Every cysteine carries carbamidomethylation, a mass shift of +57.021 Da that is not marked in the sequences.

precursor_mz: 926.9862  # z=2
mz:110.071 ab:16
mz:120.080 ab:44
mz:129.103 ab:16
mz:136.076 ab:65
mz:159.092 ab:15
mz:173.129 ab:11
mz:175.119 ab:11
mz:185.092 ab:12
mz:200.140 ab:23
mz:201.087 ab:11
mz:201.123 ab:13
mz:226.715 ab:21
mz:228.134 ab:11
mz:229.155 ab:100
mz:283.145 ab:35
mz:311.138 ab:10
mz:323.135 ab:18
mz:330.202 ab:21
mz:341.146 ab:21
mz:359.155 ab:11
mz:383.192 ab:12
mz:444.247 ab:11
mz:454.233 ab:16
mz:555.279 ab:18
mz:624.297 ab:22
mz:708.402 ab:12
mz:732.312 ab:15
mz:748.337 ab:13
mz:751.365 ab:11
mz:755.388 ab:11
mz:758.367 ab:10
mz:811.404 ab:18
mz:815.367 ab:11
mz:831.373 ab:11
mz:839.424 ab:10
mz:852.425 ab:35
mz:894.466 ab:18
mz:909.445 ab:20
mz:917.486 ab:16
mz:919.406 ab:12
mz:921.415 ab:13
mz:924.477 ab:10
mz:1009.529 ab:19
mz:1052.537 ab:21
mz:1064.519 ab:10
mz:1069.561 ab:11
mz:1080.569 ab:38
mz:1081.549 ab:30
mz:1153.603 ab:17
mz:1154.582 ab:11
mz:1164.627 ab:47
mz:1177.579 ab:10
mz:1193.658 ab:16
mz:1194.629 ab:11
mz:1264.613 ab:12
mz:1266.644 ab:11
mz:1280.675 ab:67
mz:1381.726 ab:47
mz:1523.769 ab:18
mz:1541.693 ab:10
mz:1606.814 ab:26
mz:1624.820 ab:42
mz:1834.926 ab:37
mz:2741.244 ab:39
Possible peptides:
1) EAASLTSLADSVHLQTPL (0.99)
Chemical formula: C80H133N21O29 | Theoretical neutral mass: 1851.9578 Da | Error: +0.0 ppm | Intensity explained: 43% | Species: Homo sapiens | Termini: one end was not made by the enzyme
Peaks accounted for: imm H at 110.071 | internal SL-CO at 173.129 | b2 at 201.087 | internal SL at 201.123 | y2 at 229.155 | y3 at 330.202 | b4-H2O at 341.146 | b4 at 359.155 | b5-H2O at 454.233 | b6-H2O at 555.279 | y6 at 708.402 | b8-H2O at 755.388 | b17-H2O²⁺ at 852.425 | y9 at 1009.529 | y10 at 1080.569 | y11 at 1193.658 | b13-H2O at 1264.613 | y12 at 1280.675 | y13 at 1381.726 | b15 at 1523.769 | b16-H2O at 1606.814 | b16 at 1624.820

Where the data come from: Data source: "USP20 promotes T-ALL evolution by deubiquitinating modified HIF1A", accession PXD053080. The sample was taken from Homo sapiens. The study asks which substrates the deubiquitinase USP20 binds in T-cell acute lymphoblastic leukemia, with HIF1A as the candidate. NP-40 lysis of USP20-Flag-overexpressing cells; anti-Flag or IgG immunoprecipitation with Protein A/G beads; tryptic digestion; nanoLC (EASY-nLC 1200, 25 cm C18, 90 min gradient) on an Orbitrap Exploris 480 with DDA HCD; MaxQuant search. Sample conditions: material: cell lysate immunoprecipitate; genotype: USP20-Flag overexpression; treatment: anti-Flag (USP20-Flag) pull-down. Proteolysis: trypsin. The mass spectrometer used for acquisition was Orbitrap Exploris 480. Fragment m/z values are singly charged equivalents where a charge could be assigned, and as recorded otherwise.